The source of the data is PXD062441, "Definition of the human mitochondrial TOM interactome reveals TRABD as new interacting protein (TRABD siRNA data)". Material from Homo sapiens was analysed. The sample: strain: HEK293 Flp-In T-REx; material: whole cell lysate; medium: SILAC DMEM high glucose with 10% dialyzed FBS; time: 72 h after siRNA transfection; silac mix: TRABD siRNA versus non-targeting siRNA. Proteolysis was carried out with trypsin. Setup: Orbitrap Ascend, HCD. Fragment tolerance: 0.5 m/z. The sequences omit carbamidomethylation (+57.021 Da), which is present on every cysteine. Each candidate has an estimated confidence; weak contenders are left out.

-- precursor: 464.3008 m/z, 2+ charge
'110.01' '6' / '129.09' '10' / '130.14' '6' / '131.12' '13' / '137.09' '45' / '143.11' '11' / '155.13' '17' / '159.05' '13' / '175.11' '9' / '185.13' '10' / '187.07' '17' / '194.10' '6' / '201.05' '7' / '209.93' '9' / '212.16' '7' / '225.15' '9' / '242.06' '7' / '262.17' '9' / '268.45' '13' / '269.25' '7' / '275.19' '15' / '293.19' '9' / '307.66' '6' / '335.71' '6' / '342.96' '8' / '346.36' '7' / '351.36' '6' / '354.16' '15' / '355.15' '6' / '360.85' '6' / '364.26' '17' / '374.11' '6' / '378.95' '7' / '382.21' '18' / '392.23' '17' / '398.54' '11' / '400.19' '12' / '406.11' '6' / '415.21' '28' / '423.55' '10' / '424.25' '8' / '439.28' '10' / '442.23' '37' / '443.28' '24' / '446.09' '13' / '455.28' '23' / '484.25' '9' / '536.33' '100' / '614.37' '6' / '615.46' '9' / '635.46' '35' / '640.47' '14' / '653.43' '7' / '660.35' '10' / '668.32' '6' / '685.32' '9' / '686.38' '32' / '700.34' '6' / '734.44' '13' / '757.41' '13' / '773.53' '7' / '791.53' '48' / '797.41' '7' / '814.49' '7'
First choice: K(+8)GVVPGGGLK(+8) 99%
Share of listed intensity explained: 43% | Bond coverage: 8 of 9 | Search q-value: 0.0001 | Protein match: Eukaryotic translation initiation factor 3 subunit J (EIF3J, O75822) | Organism: Homo sapiens
Ions assigned:
'110.01' '6' [none] / '129.09' '10' [none] / '130.14' '6' [none] / '131.12' '13' [none] / '137.09' '45' [y1-H2O] / '143.11' '11' [none] / '155.13' '17' [y1] / '159.05' '13' [none] / '175.11' '9' [none] / '185.13' '10' [none] / '187.07' '17' [none] / '194.10' '6' [b2] / '201.05' '7' [none] / '209.93' '9' [none] / '212.16' '7' [none] / '225.15' '9' [none] / '242.06' '7' [none] / '262.17' '9' [none] / '268.45' '13' [none] / '269.25' '7' [none] / '275.19' '15' [b3-H2O] / '293.19' '9' [b3] / '307.66' '6' [none] / '335.71' '6' [none] / '342.96' '8' [none] / '346.36' '7' [none] / '351.36' '6' [none] / '354.16' '15' [none] / '355.15' '6' [none] / '360.85' '6' [none] / '364.26' '17' [a4 or y4-H2O] / '374.11' '6' [none] / '378.95' '7' [none] / '382.21' '18' [y4] / '392.23' '17' [b4] / '398.54' '11' [none] / '400.19' '12' [none] / '406.11' '6' [none] / '415.21' '28' [none] / '423.55' '10' [none] / '424.25' '8' [none] / '439.28' '10' [y5] / '442.23' '37' [none] / '443.28' '24' [none] / '446.09' '13' [none] / '455.28' '23' [precursor-H2O++] / '484.25' '9' [none] / '536.33' '100' [y6] / '614.37' '6' [none] / '615.46' '9' [none] / '635.46' '35' [y7] / '640.47' '14' [none] / '653.43' '7' [none] / '660.35' '10' [b8] / '668.32' '6' [none] / '685.32' '9' [none] / '686.38' '32' [none] / '700.34' '6' [none] / '734.44' '13' [y8] / '757.41' '13' [none] / '773.53' '7' [b9] / '791.53' '48' [y9] / '797.41' '7' [none] / '814.49' '7' [none]